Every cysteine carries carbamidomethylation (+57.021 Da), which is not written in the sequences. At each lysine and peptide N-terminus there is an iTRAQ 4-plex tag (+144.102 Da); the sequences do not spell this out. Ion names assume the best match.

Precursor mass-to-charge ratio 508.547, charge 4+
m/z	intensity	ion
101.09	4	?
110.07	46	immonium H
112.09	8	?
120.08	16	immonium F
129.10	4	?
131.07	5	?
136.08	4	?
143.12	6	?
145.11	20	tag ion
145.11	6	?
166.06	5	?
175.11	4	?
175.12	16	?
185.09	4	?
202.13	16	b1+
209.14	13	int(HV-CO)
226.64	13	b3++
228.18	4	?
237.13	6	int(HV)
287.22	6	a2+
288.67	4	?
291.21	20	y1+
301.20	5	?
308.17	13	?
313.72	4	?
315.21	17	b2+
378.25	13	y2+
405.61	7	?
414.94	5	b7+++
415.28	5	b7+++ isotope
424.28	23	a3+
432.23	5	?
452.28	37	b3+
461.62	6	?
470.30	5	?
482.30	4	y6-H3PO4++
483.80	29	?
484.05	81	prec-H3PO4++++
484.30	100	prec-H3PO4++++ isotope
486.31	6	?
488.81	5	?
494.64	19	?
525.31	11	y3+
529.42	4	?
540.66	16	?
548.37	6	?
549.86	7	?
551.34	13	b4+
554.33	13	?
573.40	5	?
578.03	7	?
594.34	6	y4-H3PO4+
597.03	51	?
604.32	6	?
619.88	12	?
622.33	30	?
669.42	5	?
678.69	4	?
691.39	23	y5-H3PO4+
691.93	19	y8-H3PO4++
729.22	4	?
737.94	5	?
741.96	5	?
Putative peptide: GIHVFKKPS[+79.9663]FSK (firm, 99%)
Modified residues: phosphorylation on S9 | Theoretical neutral mass: 2030.1565 Da | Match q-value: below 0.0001 | Organism: Mus musculus | Neutral mass: 2030.159 Da | Residues whose order the peaks leave open: F5-K7, P8-S9

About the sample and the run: Sample: Mus musculus. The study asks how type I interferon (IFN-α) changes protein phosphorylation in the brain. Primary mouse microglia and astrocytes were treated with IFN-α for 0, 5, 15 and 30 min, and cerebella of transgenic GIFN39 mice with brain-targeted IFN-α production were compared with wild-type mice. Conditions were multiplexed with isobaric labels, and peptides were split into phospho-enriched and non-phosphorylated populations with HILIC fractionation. The sample: material: primary astrocytes; extract: singly phosphorylated peptides; fraction: 2. Digestion of the proteins employed trypsin. Acquisition was done on Q Exactive.